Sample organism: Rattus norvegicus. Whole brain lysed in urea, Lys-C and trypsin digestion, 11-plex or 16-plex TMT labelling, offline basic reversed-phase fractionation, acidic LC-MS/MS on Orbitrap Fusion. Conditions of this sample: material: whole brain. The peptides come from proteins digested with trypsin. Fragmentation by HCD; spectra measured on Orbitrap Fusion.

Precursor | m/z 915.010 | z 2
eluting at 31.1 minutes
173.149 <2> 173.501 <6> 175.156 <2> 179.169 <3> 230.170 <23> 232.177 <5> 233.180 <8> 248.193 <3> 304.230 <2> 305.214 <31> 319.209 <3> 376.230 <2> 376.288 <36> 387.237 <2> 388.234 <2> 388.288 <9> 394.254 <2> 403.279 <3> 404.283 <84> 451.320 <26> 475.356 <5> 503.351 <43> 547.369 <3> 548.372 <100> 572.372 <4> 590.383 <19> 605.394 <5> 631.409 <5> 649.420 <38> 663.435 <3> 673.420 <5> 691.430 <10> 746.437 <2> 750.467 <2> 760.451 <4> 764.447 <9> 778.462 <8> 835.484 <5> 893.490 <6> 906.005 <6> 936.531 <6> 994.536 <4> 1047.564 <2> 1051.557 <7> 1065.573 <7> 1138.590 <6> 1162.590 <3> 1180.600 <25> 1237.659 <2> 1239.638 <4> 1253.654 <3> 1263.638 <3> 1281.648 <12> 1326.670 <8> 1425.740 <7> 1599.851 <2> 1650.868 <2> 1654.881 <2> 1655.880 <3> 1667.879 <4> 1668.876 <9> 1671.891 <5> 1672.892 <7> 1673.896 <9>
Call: (tmtpro)-VVSTSGTEDTPK(tmtpro) (confidence 0.99)
Chemical formula: C66[13C]14H135N15[15N]4O28
Theoretical neutral mass: 1828.0075 Da
Intensity explained: 81%
Backbone bonds with an ion: 11 of 11
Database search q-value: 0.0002
Protein match: Patatin-like phospholipase domain containing 6 (Pnpla6, M0R715)
Protein positions: 354-365
Organism: Rattus norvegicus
Order not fixed by the main ion series: none
Identified fragments:
whole tag	305.214
a1	376.288
b1	404.283
y1	451.320
a2	475.356
b2	503.351
y2	548.372
b3-18	572.372
b3	590.383
y3-18	631.409
y3	649.420
a4	663.435
b4-18	673.420
b4	691.430
y4-18	746.437
a5	750.467
b5-18	760.451
y4	764.447
b5	778.462
b6	835.484
y5	893.490
precursor-18^2+	906.005
b7	936.531
y6	994.536
b8-18	1047.564
y7	1051.557
b8	1065.573
y8	1138.590
b9-18	1162.590
b9	1180.600
y9	1239.638
a10	1253.654
b10-18	1263.638
b10	1281.648
y10	1326.670
y11	1425.740